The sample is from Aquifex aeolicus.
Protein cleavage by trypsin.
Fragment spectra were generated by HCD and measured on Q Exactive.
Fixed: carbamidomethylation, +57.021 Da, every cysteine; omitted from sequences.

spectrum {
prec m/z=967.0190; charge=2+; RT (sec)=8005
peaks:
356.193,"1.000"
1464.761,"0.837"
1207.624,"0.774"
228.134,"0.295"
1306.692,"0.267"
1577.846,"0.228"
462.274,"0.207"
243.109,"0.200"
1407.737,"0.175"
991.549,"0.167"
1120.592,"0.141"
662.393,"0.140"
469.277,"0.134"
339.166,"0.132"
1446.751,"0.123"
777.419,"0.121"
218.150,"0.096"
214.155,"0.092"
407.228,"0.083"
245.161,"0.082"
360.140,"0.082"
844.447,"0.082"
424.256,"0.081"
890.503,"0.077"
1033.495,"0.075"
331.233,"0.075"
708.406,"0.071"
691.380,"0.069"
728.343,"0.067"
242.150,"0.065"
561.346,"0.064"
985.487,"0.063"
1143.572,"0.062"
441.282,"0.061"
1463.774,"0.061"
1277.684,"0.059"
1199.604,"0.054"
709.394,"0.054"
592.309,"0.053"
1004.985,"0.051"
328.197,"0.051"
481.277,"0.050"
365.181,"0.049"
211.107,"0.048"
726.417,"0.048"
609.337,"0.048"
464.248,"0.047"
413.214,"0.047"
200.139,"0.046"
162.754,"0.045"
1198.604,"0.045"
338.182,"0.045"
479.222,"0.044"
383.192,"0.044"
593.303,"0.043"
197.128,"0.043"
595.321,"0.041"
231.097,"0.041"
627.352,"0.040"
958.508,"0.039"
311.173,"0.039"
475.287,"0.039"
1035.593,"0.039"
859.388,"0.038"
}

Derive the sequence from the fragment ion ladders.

The uncharged mass of the precursor at m/z 967.0190 (2+) is 1932.023 Da.

The y ions, taken from the C-terminus, build up from water plus a proton (19.018):
y2 218.150: +199.132 = maybe A + K; order not shown
y3 331.233: +113.083 = L/I
y4 462.274: +131.041 = M
y5 561.346: +99.072 = V
y6 662.393: +101.047 = T
y7 777.419: +115.026 = D
y8 890.503: +113.084 = L/I
y9 991.549: +101.046 = T
y10 1120.592: +129.043 = E
y11 1207.624: +87.032 = S
y12 1306.692: +99.068 = V
y13 1407.737: +101.045 = T
y14 1464.761: +57.024 = G
y15 1577.846: +113.085 = L/I
Going from the last y ion to the whole peptide (MH+): 355.18 = a gap, not read here

From the N-terminus, the b series, with one proton (1.007) as its origin:
b2 228.134: +227.127 = maybe A + R, or L/I + N, or Q + V; order not shown
b3 356.193: +128.059 = Q
b4 469.277: +113.084 = L/I
b6 627.352: +158.075 = maybe A + S, or G + T; order not shown
b7 726.417: +99.065 = V

Result: [gap 227.127]QLGTVSETLDTVML[gap 199.132], incomplete where a mass is shown. I and L are not distinguished.

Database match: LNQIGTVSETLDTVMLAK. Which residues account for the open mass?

The gap of 227.127 is LN, calculated 227.127.
The gap of 199.132 is AK, calculated 199.132.
Total: 1932.024 Da calculated, 1932.023 Da from the precursor.

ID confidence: 99%
Assigned peaks:
- a2, 200.139
- b2-NH3, 211.107
- int. QI-CO, 214.155
- y2, 218.150
- b2, 228.134
- int. ET, 231.097
- int. QI, 242.150
- int. NQ, 243.109
- a3, 328.197
- y3, 331.233
- b3-H2O, 338.182
- b3-NH3, 339.166
- b3, 356.193
- int. NQIG, 413.214
- a4, 441.282
- y4, 462.274
- b4, 469.277
- y5, 561.346
- b6-H2O, 609.337
- b6, 627.352
- y6, 662.393
- b7-H2O, 708.406
- b7-NH3, 709.394
- b7, 726.417
- y7, 777.419
- y16-H2O 2+, 844.447
- y8, 890.503
- p-NH3 2+, 958.508
- y9, 991.549
- y10, 1120.592
- y11, 1207.624
- y12, 1306.692
- y13, 1407.737
- y14-H2O, 1446.751
- y14, 1464.761
- y15, 1577.846